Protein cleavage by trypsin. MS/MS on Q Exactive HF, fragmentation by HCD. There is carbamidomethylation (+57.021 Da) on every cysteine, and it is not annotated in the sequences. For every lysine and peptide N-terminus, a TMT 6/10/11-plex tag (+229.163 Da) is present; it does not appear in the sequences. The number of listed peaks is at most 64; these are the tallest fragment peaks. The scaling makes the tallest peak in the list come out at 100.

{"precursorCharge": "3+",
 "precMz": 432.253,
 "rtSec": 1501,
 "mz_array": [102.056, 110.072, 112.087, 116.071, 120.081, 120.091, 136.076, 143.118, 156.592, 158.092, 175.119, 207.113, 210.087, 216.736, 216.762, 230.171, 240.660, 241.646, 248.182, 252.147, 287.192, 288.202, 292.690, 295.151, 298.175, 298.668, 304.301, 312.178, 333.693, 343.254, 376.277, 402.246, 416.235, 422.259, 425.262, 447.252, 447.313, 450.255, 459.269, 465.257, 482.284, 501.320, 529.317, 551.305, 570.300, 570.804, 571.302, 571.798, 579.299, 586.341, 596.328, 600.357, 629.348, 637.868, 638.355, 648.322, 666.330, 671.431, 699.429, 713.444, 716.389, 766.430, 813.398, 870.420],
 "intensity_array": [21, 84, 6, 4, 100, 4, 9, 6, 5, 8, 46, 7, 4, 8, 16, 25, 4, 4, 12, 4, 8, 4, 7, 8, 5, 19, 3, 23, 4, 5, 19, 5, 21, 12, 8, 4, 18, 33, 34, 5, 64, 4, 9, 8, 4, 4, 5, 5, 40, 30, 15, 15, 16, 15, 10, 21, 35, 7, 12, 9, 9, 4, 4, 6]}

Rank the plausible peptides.
ADLGLHGNLR - 99%

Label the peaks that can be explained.
- immonium H, 110.07
- y(1), 175.12
- y(5)-NH3, 579.30
- y(4), 459.27
- b(4), 586.34
- intact tag, 230.17
- b(2), 416.24
- y(5)^2, 298.67
- y(5), 596.33
- b(5), 699.43
- b(3), 529.32
- y(1)-NH3, 158.09
- a(5), 671.43
- immonium R-NH3, 112.09
- y(3), 402.25
- b(7)^2, 447.25
- y(2), 288.20
- y(7), 766.43
- a(3), 501.32
Likely interfering peptide: GYESFGIHR [z=3] - y(2) 312.18, y(3) 425.26, b(2) 450.26, y(4) 482.28, b(4) 666.33, y(6) 716.39, b(5) 813.40, b(6) 870.42